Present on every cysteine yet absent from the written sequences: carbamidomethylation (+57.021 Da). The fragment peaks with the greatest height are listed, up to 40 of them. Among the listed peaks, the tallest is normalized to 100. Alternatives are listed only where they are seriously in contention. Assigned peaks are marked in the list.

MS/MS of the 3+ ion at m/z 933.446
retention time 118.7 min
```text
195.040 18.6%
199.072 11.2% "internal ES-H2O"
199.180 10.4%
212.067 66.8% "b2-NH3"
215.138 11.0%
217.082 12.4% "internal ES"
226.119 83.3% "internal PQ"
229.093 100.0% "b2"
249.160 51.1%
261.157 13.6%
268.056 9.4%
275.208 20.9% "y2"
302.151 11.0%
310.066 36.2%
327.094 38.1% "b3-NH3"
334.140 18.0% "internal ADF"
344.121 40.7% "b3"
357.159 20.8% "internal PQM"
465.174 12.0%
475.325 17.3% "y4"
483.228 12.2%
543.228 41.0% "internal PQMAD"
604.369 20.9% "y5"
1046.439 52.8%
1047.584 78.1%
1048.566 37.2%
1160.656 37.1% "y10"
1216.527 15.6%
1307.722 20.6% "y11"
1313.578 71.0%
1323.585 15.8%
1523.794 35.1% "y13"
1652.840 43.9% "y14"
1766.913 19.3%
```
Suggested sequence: NNDPQMADFIESEFLSEQVESIKK - very likely
Modified residues: none
Elemental formula: C121H188N30O44S
Share of listed intensity explained: 57%
Bond coverage: 9 of 23
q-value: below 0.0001
Order taken from the database: P4-I10, S12-E13, L15-V19, S21-I22

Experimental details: The sample material stems from Glycine max. Conditions of this sample: material: leaf; setting: growth chamber, vermiculite; time: 28 days after planting. Protease for the digest: trypsin. Measured on Q Exactive HF.